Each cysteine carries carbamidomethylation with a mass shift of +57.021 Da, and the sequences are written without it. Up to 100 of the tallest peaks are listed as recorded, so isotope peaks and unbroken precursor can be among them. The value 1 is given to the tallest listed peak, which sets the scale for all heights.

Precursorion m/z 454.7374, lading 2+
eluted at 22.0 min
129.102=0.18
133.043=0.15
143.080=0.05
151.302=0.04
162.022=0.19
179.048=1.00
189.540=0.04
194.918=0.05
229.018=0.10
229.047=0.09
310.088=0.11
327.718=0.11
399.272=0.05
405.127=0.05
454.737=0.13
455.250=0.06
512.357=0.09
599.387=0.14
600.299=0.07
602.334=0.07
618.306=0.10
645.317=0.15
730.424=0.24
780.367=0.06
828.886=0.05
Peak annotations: 179.048 y1 +C; 310.088 y2 +M; 780.367 y7; 399.272 b4; 512.357 b5 +L; 599.387 b6 +S; 730.424 b7 +M; 454.737 precursor^2; 143.080 internal-AA; 133.043 imm(C(cam))
Potential peptides:
* KKAALSMC 99%
Modifications: only the fixed ones
Calculated mass: 907.4619 Da
Backbone bonds with an ion: 5 of 7
Observed mass: 907.460 Da

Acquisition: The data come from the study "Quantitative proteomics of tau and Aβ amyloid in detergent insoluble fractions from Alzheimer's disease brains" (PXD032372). The sample originates from Homo sapiens. Experimental condition: material: frontal cortex; clinical group: Alzheimer's disease. enzyme=Lys-N. Instrument used: Orbitrap Eclipse. Fragmentation used: HCD.